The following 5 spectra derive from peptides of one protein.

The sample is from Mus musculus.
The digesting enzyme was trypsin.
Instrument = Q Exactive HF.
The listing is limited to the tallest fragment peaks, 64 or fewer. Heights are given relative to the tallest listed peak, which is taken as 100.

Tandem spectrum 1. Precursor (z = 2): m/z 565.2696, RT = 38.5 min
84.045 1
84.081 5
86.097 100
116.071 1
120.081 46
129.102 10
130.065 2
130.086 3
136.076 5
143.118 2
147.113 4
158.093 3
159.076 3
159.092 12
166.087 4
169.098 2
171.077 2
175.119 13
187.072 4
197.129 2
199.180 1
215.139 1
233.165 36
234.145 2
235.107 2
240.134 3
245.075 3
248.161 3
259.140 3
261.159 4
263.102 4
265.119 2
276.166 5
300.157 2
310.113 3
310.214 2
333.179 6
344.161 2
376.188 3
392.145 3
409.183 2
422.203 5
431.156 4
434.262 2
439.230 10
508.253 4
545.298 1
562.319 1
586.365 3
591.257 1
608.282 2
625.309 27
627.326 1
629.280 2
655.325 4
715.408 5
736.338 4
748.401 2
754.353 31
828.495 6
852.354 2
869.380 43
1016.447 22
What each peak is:
  175.119 y1 +R
  276.166 y2 +T
  439.230 y3 +Y
  625.309 y4 +W
  754.353 y5 +E
  869.380 y6 +D
  1016.447 y7 +F
  261.159 b2 +IF
  376.188 b3 +D
  158.093 y1-NH3
  259.140 y2-NH3
  422.203 y3-NH3
  608.282 y4-NH3
  736.338 y5-H2O
  852.354 y6-NH3
  233.165 a2
  235.107 int(FD-CO)
  245.075 int(DE)
  263.102 int(FD)
  265.119 int(YT)
  392.145 int(FDE)
  431.156 int(DEW)
  84.045 immonium E-H2O
  86.097 immonium L/I
  120.081 immonium F
  136.076 immonium Y
  159.092 immonium W
Peptide call: IFDEWYTR
Posterior probability: 99%

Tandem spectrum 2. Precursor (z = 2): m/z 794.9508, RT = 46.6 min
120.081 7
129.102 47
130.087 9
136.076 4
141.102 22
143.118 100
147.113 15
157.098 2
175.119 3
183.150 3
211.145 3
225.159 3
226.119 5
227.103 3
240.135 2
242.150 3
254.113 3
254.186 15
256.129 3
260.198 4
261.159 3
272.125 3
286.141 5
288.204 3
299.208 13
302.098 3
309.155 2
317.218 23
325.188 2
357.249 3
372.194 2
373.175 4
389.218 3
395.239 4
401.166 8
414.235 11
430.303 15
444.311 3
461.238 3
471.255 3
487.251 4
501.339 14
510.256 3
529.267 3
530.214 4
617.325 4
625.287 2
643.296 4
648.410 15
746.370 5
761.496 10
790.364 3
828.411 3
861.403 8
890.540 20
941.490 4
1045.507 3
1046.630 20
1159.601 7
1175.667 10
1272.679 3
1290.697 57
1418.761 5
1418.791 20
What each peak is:
  147.113 y1 +K
  260.198 y2 +I
  317.218 y3 +G
  430.303 y4 +I
  501.339 y5 +A
  648.410 y6 +F
  761.496 y7 +L
  890.540 y8 +E
  1046.630 y10 +GV
  1175.667 y11 +E
  1290.697 y12 +D
  1418.791 y13 +K
  299.208 b2 +(+57.02)-LK
  414.235 b3 +D
  828.411 b7
  941.490 b8 +L
  471.255 b8++
  1159.601 b10 +FA
  1272.679 b11 +I
  129.102 y1-H2O
  130.087 y1-NH3
  143.118 a1
  157.098 int(GV)
  242.150 int(AIG)
  261.159 int(LF)
  286.141 int(EGV)
  302.098 int(DEG)
  373.175 int(KDE)
  389.218 int(FAIG)
  401.166 int(DEGV)
  461.238 int(ELFA)
  120.081 immonium F
Peptide call: (+57.02)-LKDEGVELFAIGIK
Posterior probability: 85%

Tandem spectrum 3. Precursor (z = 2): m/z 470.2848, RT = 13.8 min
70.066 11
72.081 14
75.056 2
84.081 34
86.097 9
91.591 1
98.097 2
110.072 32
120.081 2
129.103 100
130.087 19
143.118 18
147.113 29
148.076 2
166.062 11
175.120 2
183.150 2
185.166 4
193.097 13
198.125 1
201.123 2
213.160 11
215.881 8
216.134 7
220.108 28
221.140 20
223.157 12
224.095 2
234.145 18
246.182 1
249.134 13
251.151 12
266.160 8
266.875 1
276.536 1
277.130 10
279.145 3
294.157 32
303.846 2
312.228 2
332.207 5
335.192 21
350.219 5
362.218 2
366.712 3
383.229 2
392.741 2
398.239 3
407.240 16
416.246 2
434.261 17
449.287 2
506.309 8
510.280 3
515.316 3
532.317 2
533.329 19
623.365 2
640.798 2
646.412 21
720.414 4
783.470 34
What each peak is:
  147.113 y1 +K
  234.145 y2 +S
  335.192 y3 +T
  434.261 y4 +V
  533.329 y5 +V
  646.412 y6 +I
  783.470 y7 +H
  294.157 b2 +(+57.02)-VH
  407.240 b3 +I
  506.309 b4 +V
  130.087 y1-NH3
  216.134 y2-H2O
  416.246 y4-H2O
  515.316 y5-H2O
  129.103 a1
  266.160 a2
  185.166 int(IV-CO)
  201.123 int(VT)
  213.160 int(IV)
  223.157 int(HI-CO)
  251.151 int(HI)
  312.228 int(IVV)
  350.219 int(HIV)
  449.287 int(HIVV)
  72.081 immonium V
  84.081 immonium K-NH3
  86.097 immonium L/I
  110.072 immonium H
Peptide call: (+57.02)-VHIVVTSK
Posterior probability: 90%

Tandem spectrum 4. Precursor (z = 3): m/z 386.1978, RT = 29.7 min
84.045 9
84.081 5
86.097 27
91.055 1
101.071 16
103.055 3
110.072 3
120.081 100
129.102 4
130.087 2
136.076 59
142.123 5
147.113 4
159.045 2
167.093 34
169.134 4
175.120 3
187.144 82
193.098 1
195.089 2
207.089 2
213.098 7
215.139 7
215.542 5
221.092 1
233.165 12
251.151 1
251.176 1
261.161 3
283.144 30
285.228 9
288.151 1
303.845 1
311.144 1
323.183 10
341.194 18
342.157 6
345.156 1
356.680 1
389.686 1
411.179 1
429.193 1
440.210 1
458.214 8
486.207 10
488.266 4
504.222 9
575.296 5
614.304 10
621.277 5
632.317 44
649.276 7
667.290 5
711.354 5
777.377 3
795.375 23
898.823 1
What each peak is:
  147.113 y1 +K
  341.194 y2 +H(+57.02)
  488.266 y3 +F
  575.296 y4 +S
  288.151 y4++
  632.317 y5 +G
  795.375 y6 +Y
  215.139 b2 +TL
  129.102 y1-H2O
  130.087 y1-NH3
  323.183 y2-H2O
  614.304 y5-H2O
  777.377 y6-H2O
  187.144 a2
  193.098 int(YG-CO)
  221.092 int(YG)
  233.165 int(LF-CO)
  261.161 int(LF)
  342.157 int(FH(+57.02))
  84.081 immonium K-NH3
  86.097 immonium L/I
  110.072 immonium H
  120.081 immonium F
  136.076 immonium Y
Peptide call: TLFYGSFH(+57.02)K
Posterior probability: 90%

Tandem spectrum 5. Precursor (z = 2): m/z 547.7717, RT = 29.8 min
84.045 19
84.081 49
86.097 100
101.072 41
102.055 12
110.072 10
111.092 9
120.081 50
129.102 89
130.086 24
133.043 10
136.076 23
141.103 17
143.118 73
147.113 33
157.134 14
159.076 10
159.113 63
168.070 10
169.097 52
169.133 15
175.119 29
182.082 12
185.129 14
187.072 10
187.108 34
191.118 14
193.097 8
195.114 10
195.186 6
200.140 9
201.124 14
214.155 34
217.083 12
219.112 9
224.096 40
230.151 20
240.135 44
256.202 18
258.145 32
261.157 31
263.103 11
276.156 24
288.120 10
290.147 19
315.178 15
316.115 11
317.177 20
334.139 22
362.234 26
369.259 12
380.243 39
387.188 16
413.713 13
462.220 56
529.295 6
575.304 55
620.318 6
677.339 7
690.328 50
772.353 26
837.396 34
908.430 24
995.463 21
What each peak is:
  147.113 y1 +K
  276.156 y2 +E
  462.220 y4 +GE
  575.304 y5 +I
  690.328 y6 +D
  837.396 y7 +F
  908.430 y8 +A
  995.463 y9 +S
  187.108 b2 +VS
  258.145 b3 +A
  129.102 y1-H2O
  130.086 y1-NH3
  387.188 y3-H2O
  169.097 b2-H2O
  240.135 b3-H2O
  159.113 a2
  230.151 a3
  159.076 int(SA)
  187.072 int(GE)
  191.118 int(AF-CO)
  219.112 int(AF)
  263.103 int(FD)
  316.115 int(GEE)
  334.139 int(AFD)
  84.045 immonium E-H2O
  84.081 immonium K-NH3
  86.097 immonium L/I
  102.055 immonium E
  120.081 immonium F
Peptide call: VSAFDIGEEK
Posterior probability: 99%

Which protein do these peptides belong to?
Collagen alpha-1(XII) chain (Col12a1, Q60847).